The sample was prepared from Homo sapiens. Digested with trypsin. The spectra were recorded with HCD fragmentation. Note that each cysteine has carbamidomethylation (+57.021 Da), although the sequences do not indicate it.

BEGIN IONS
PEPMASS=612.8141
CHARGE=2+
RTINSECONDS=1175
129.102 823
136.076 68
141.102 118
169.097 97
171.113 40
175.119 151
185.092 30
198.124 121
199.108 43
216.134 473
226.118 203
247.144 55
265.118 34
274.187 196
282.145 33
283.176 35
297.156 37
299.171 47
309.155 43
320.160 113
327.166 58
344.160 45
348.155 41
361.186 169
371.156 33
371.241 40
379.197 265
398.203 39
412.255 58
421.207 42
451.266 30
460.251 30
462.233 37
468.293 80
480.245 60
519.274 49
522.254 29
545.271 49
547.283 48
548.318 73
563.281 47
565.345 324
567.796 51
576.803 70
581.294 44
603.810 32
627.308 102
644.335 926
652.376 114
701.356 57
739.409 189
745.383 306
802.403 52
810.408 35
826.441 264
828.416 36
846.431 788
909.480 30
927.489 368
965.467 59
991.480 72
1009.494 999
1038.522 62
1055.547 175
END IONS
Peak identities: 927.489 y9+; 565.345 y5+; 826.441 y8+; 274.187 y2+; 739.409 y7+; 1055.547 y10+; 175.119 y1+; 141.102 a2+; 652.376 y6+; 169.097 b2+; 468.293 y4+; 548.318 y5-NH3+; 576.803 y11++; 1038.522 y10-NH3+; 327.166 internal-PQT; 567.796 y11-H2O++; 519.274 y10-H2O++; 309.155 internal-PQT-H2O; 371.241 y3+; 398.203 b4+; 297.156 b3+; 282.145 internal-SPP; 603.810 parent-NH3++; 909.480 y9-H2O+; 451.266 y4-NH3+
Candidate: APQTSSSPPPVR via the M+1 peak - 90%
PTMs: none
Elemental formula: C52H86N16O18
Calculated mass: 1222.6306 Da
Source protein: Serine/arginine repetitive matrix protein 1 (SRRM1, Q8IYB3)
Location: 690-701
Taxon: Homo sapiens
Precursor neutral mass: 1223.614 Da (M+1 peak)
Likely interfering peptide: SKYTTPSGEVR/2 at m/z 612.81, with 216.134 b2+; 379.197 b3+; 460.251 y4+; 480.245 b4+; 547.283 y5+; 581.294 b5+; 644.335 y6+; 745.383 y7+; 846.431 y8+; 1009.494 y9+